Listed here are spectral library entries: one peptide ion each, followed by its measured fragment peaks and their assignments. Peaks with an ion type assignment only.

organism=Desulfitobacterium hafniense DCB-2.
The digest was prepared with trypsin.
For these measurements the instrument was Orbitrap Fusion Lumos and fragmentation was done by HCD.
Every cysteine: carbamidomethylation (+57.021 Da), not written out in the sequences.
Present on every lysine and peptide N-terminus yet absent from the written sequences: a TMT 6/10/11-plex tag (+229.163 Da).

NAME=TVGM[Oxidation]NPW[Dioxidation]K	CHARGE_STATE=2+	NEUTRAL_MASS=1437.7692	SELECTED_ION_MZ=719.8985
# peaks
230.172: 70 "whole tag";
303.226: 12 "a1";
331.222: 29 "b1";
376.280: 100 "y1";
402.296: 22 "a2";
412.280: 3 "b2-H2O";
430.291: 27 "b2";
487.313: 20 "b3";
570.351: 18 "b4-CH4SO";
576.340: 3 "y2-H2O";
594.351: 4 "y2";
634.349: 3 "b4";
673.394: 6 "y3-H2O";
684.395: 33 "b5-CH4SO";
687.900: 36 "prec-CH4SO^2";
691.405: 25 "y3";
748.393: 3 "b5";
788.422: 3 "y4-NH3";
805.449: 7 "y4";
945.508: 9 "y6-CH4SO";
999.520: 20 "b7-CH4SO";
1044.578: 4 "y7-CH4SO"
Certainty: probable

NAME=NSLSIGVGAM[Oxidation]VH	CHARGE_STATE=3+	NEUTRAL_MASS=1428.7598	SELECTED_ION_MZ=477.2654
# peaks
110.073: 11 "immonium H";
156.079: 62 "y1";
157.099: 5 "internal GV";
173.131: 11 "internal SL-CO";
201.126: 3 "internal SL";
214.121: 3 "internal GVG";
219.082: 2 "internal AM[Oxidation]";
228.137: 2 "internal VGA";
230.173: 10 "whole tag";
237.137: 4 "y2-H2O";
255.148: 24 "y2";
258.148: 2 "internal SIG";
276.105: 19 "internal GAM[Oxidation]";
285.159: 3 "internal GVGA";
316.222: 3 "a1";
338.186: 8 "y3-CH4SO";
344.218: 17 "b1";
375.174: 7 "internal VGAM[Oxidation]";
402.186: 8 "y3";
403.256: 15 "a2";
409.224: 4 "y4-CH4SO";
413.240: 5 "b2-H2O";
431.251: 69 "b2";
466.247: 24 "y5-CH4SO";
473.223: 5 "y4";
516.341: 16 "a3";
526.326: 5 "b3-H2O";
530.246: 34 "y5";
544.336: 50 "b3";
565.316: 5 "y6-CH4SO";
603.374: 16 "a4";
613.358: 61 "b4-H2O";
622.338: 17 "y7-CH4SO";
629.315: 4 "y6";
631.369: 100 "b4";
686.337: 13 "y7";
716.460: 5 "a5";
726.444: 4 "b5-H2O";
744.455: 7 "b5";
801.476: 29 "b6"
Certainty: secure

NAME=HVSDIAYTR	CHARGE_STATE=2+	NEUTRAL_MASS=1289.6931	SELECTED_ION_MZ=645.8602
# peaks
110.072: 30 "immonium H";
136.077: 35 "immonium Y";
158.094: 9 "y1-NH3";
175.121: 51 "y1";
230.172: 100 "whole tag";
259.142: 12 "y2-NH3";
316.152: 6 "internal SDI";
334.685: 15 "b4^2";
339.239: 7 "a1";
367.233: 25 "b1";
439.233: 5 "y3";
466.302: 13 "b2";
623.357: 64 "y5";
668.363: 44 "b4";
781.449: 15 "b5";
825.417: 13 "y7";
852.482: 18 "b6";
924.487: 28 "y8"
Certainty: secure